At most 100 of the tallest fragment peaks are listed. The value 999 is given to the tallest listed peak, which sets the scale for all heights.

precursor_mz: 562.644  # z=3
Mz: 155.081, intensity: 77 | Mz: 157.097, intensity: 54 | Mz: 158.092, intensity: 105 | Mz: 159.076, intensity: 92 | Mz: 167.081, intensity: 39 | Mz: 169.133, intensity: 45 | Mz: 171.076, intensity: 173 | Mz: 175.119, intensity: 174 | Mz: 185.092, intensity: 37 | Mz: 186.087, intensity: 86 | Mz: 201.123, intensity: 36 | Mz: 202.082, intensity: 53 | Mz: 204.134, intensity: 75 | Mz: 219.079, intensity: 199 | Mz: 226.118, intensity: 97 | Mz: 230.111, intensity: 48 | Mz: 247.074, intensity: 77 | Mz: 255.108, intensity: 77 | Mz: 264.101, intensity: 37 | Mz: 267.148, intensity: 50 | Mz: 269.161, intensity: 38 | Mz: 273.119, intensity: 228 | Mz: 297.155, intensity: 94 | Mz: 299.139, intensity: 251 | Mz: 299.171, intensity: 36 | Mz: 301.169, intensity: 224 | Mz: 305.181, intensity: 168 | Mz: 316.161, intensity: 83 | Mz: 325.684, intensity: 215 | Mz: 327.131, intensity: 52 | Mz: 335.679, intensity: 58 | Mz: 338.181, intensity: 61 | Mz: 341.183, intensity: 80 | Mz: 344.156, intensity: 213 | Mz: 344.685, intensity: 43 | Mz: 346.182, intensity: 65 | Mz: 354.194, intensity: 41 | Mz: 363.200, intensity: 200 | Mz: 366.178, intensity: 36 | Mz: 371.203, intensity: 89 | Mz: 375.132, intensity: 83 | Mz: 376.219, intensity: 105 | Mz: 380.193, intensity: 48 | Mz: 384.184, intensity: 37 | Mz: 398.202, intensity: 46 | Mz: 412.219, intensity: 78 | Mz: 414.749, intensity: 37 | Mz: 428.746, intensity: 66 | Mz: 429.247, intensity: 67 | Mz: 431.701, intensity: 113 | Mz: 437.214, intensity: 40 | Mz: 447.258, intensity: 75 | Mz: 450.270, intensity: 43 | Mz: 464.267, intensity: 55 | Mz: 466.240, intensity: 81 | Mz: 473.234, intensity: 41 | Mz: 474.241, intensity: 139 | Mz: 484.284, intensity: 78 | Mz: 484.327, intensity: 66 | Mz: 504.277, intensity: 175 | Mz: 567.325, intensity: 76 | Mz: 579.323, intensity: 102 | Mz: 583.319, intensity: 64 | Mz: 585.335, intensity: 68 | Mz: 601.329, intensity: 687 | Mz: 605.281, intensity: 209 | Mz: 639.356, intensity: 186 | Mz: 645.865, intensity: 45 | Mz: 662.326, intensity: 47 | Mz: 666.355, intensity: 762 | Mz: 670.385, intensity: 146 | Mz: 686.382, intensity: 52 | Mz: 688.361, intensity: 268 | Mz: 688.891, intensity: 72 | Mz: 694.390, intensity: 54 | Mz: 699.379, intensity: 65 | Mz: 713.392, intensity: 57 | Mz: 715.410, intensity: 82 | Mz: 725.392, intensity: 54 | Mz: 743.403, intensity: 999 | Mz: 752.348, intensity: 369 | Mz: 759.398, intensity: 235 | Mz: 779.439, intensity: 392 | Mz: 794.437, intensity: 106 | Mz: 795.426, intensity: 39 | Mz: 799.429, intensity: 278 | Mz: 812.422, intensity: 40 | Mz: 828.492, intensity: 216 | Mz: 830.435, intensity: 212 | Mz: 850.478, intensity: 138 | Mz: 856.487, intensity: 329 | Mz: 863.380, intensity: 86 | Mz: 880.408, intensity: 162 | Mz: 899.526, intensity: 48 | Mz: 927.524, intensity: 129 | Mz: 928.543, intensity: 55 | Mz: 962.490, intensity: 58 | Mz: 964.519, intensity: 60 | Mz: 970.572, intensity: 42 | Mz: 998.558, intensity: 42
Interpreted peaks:
y(2) +GK: 204.13
y(3) +T: 305.18
y(4) +A: 376.22
y(5) +A: 447.26
y(6) +G: 504.28
y(7) +P: 601.33
y(7)++: 301.17
y(8) +S: 688.36
y(8)++: 344.69
y(9) +A: 759.40
y(10) +A: 830.44
b(3) +RDV: 371.20
b(4) +L: 484.28
b(5) +T: 585.34
b(6) +T: 686.38
b(7) +G: 743.40
b(8) +I: 856.49
b(8)++: 428.75
b(9) +A: 927.52
b(9)++: 464.27
b(10) +A: 998.56
y(5)-H2O: 429.25
y(7)-H2O: 583.32
y(8)-H2O++: 335.68
y(10)-H2O: 812.42
y(16)-NH3++: 699.38
b(2)-NH3: 255.11
b(5)-H2O: 567.33
b(7)-H2O: 725.39
b(7)-H2O++: 363.20
a(7): 715.41
a(8): 828.49
a(9): 899.53
a(10): 970.57
internal-PGA: 226.12
internal-AAS: 230.11
internal-PGAA: 297.16
internal-PGAAT: 398.20
Top hit: RDVLTTGIAASPGAATGK
Estimated confidence: 99%
PTMs: none | Formula: C71H124N22O25 | Share of listed intensity explained: 44% | Observed mass: 1684.910 Da

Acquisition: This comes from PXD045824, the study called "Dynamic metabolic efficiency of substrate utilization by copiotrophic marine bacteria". Species listed for the study: Alteromonas macleodii and Ruegeria pomeroyi DSS-3. Proteins were cut into peptides with trypsin. Spectrometer: Orbitrap Fusion.